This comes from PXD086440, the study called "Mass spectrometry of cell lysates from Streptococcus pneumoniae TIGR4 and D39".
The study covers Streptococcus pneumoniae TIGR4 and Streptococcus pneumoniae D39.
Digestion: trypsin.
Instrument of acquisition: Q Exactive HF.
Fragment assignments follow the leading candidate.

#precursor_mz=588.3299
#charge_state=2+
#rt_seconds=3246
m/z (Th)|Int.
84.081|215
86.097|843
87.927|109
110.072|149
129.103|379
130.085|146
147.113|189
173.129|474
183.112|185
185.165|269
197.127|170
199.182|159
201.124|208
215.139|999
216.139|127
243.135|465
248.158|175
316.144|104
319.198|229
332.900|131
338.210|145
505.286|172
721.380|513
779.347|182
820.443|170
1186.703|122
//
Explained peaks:
immonium K-NH3 84.081
immonium L/I 86.097
y1-H2O+ 129.103
y1-NH3+ 130.085
y1+ 147.113
internal-VT-CO 173.129
internal-VT-H2O 183.112
internal-VT 201.124
a2+ 215.139
b2+ 243.135
y2+ 248.158
y3+ 319.198
b3-H2O+ 338.210
y7+ 721.380
y8+ 820.443
Sequence: EILVTDSVATK
Assignment confidence: 99%
Elemental formula: C51H90N12O19; Matched intensity: 76%; Protein: Putative ribose-phosphate pyrophosphokinase 2 (prs2, P65241); Location: 270-280; Species: Streptococcus pneumoniae; Observed mass: 1174.645 Da